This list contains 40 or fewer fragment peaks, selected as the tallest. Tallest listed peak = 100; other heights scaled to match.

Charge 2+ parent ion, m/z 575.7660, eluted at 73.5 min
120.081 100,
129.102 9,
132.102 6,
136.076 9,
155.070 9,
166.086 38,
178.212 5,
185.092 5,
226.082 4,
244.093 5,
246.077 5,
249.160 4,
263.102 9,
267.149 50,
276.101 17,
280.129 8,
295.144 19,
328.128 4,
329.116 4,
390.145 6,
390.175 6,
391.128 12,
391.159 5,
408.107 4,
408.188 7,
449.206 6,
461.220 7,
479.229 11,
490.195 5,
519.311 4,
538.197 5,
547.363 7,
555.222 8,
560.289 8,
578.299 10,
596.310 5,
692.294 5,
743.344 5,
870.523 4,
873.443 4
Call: FFTTVM(+15.99)QNF
Estimated probability: 99%
Alternatives: none in contention
Modifications: oxidation on M6; Precursor neutral mass: 1149.517 Da; Order not fixed by the main ion series: T3-V5
Ions assigned: y1 at 166.086, y2 at 280.129, y3 at 408.188, y4 at 555.222, b2 at 295.144, b5 at 596.310, b6 at 743.344, y2-17 at 263.102, y3-18 at 390.175, y3-17 at 391.159, y4-17 at 538.197, b4-18 at 479.229, b5-18 at 578.299, a2 at 267.149, internal M(+15.99)Q at 276.101, internal M(+15.99)QN at 390.145, internal TTVM(+15.99) at 449.206, Imm-F at 120.081

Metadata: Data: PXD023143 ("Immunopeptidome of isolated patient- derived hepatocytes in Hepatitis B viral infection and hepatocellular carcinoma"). Sampled organism(s): Homo sapiens. Recorded for this sample: extract: HLA-I bound peptides (immunoprecipitation). The peptides were not produced by a protease digestion step. Note that the data were acquired on Orbitrap Fusion Lumos with HCD fragmentation.